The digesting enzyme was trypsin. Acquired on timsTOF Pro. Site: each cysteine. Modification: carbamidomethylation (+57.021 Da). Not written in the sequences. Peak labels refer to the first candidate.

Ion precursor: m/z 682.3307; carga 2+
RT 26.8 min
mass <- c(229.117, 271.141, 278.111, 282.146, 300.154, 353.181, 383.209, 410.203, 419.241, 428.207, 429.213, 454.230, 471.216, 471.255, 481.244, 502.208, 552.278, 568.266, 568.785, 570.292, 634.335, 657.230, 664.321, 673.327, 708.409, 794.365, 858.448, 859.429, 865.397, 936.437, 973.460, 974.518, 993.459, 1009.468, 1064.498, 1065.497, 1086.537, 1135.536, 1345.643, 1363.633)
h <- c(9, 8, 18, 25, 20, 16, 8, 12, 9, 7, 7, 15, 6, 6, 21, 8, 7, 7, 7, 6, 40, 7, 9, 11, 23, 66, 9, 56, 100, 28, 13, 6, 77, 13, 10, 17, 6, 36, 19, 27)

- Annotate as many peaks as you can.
  419.241	y3 +LMR
634.335	y6 +GSA
794.365	y7 +C
865.397	y8 +A
936.437	y9 +A
993.459	y10 +G
1064.498	y11 +A
1135.536	y12 +A
568.266	y12^2
229.117	b2 +EV
300.154	b3 +A
428.207	b5 +AG
570.292	b7 +AA
282.146	b3-18
353.181	b4-18
410.203	b5-18
481.244	b6-18
552.278	b7-18
673.327	prec-18^2
271.141	internal-AAGA

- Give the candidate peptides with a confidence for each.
  #1 EVAAGAACGSALMR (0.99)

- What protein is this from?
  tRNA-dihydrouridine synthase (CCNA_01813, A0A0H3CAD3), residues 108 to 121.